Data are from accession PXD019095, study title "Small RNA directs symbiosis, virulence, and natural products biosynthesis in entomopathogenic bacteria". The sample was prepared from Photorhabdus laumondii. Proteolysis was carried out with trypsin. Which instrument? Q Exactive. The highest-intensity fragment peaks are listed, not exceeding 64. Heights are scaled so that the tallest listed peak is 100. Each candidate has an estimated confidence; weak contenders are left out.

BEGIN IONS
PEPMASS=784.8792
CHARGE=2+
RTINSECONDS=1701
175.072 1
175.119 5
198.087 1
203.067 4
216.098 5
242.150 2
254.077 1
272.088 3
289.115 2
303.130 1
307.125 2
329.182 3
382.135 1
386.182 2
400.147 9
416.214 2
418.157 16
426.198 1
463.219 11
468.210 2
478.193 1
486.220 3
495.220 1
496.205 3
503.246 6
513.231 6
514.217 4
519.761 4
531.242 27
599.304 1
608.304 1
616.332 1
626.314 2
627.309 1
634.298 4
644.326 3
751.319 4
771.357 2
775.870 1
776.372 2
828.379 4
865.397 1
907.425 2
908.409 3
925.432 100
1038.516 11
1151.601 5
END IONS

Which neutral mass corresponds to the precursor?
With 1.00728 as the proton mass, (m/z − 1.00728) × 2 = 1567.744 Da.

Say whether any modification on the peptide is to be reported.
No reportable modification.

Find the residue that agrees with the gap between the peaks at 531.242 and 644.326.
The gap is 113.084, which matches leucine or isoleucine (L/I), residue mass 113.084.

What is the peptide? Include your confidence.
DSSQLIPGHGGVMDR (almost certain)

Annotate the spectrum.
175.119 y1+, 634.298 y6+, 771.357 y7+, 386.182 y7++, 828.379 y8+, 925.432 y9+, 463.219 y9++, 1038.516 y10+, 519.761 y10++, 1151.601 y11+, 203.067 b2+, 418.157 b4+, 531.242 b5+, 644.326 b6+, 907.425 y9-H2O+, 908.409 y9-NH3+, 272.088 b3-H2O+, 400.147 b4-H2O+, 513.231 b5-H2O+, 514.217 b5-NH3+, 626.314 b6-H2O+, 175.072 a2+, 503.246 a5+, 616.332 a6+, 775.870 precursor-H2O++, 776.372 precursor-NH3++, 198.087 internal-SQ-H2O, 216.098 internal-SQ, 242.150 internal-QL, 303.130 internal-SSQ, 329.182 internal-SQL, 416.214 internal-SSQL, 627.309 b6-H2O+ 13C